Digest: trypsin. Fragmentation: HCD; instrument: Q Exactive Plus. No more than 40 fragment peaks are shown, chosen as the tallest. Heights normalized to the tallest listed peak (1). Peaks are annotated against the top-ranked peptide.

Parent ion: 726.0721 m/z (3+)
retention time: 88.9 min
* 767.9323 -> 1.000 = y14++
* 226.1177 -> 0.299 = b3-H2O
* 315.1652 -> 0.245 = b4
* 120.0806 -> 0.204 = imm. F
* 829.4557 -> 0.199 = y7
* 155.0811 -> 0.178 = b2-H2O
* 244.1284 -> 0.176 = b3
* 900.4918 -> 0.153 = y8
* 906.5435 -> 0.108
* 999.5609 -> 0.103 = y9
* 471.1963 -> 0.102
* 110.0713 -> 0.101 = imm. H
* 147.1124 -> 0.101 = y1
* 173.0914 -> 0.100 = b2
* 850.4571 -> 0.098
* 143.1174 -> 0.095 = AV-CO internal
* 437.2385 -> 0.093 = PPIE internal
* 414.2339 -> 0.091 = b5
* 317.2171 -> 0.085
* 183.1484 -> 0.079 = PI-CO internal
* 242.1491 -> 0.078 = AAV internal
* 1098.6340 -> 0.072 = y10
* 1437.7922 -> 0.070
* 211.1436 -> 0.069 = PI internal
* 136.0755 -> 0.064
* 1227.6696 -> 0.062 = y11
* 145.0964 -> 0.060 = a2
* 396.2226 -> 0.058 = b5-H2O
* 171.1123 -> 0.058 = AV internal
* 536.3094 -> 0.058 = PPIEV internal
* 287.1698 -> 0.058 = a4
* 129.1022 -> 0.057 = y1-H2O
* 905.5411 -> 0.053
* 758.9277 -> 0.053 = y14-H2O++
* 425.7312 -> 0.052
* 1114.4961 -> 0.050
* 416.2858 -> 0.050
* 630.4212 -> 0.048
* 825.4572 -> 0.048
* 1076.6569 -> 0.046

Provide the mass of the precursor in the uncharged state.
In daltons, 2175.194, from (m/z − 1.00728) × 3.

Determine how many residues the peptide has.
Number of residues: 21.

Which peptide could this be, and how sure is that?
ATAAVLDPPIEVVAPLSHFTK, almost certain

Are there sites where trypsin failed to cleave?
Missed cleavages: none.